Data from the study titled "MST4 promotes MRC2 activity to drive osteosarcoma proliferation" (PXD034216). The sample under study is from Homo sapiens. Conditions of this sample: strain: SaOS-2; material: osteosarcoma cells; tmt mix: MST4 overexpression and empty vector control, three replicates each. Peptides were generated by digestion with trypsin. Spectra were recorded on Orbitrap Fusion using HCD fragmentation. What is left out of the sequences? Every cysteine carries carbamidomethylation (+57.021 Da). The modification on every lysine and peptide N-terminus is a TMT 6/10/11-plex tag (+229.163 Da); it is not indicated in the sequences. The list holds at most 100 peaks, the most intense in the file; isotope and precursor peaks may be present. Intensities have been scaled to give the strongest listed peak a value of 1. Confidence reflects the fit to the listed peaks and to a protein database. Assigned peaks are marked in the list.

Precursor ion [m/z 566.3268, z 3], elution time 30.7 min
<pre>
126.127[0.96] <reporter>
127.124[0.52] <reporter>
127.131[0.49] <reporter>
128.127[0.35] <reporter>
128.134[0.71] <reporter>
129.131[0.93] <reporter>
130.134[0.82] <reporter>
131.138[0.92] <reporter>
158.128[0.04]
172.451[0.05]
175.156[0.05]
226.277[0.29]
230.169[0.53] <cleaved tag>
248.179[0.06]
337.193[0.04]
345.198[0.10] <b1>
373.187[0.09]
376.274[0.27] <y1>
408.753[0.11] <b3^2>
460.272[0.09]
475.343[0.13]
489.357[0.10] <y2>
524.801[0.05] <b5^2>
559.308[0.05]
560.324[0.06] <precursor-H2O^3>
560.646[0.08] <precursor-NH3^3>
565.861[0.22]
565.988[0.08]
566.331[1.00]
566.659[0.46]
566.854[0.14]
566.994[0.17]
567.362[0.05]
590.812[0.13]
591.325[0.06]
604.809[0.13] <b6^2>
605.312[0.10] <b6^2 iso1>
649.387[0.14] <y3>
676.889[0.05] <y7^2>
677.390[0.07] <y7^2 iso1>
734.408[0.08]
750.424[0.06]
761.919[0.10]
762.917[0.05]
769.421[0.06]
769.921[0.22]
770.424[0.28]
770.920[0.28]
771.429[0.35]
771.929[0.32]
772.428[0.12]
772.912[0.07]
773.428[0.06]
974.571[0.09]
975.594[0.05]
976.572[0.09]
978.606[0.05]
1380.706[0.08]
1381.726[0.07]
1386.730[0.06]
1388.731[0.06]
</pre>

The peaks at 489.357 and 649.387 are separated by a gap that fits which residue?
Delta = 160.030; match: cysteine (C) with carbamidomethylation (residue mass 160.031).

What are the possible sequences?
#1 DKNMTCIK, almost certain, 99%

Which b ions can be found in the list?
b1, b3, b5 and b6.